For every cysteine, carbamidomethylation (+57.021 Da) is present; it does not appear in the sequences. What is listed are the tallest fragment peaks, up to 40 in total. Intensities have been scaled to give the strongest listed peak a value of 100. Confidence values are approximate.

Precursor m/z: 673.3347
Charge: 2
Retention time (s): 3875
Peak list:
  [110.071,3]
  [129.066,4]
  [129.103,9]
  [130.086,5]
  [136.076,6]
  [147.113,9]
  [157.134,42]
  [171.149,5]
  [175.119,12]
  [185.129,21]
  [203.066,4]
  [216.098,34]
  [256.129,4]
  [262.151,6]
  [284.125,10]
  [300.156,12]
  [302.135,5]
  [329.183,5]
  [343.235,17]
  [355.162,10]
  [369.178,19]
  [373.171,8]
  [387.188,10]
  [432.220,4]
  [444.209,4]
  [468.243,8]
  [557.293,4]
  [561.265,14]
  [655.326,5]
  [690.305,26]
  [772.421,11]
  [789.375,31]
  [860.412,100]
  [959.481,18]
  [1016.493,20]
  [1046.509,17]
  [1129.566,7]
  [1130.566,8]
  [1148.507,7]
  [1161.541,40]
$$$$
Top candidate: AIDSVAVEEQER
Posterior probability: 99%
Molecular formula: C55H92N16O23
Mass error: +2.0 ppm
Bond coverage: 9 of 11
Source protein: Protein EFR3 homolog B (EFR3B, A0A8V0YEG3)
Protein's organism: Gallus gallus
Precursor neutral mass: 1344.655 Da
Peaks accounted for: 175.119: y1, 432.220: y3, 561.265: y4, 690.305: y5, 789.375: y6, 860.412: y7, 959.481: y8, 1046.509: y9, 1161.541: y10, 185.129: b2, 300.156: b3, 387.188: b4, 557.293: b6, 369.178: b4-H2O, 468.243: b5-H2O, 157.134: a2, 203.066: internal DS, 284.125: internal DSV-H2O, 302.135: internal DSV, 373.171: internal DSVA

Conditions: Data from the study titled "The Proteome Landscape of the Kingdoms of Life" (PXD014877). Experimental condition: organism: Gallus gallus; fraction: high-pH fraction 7. Proteins were proteolysed with trypsin. Acquisition: HCD on Q Exactive.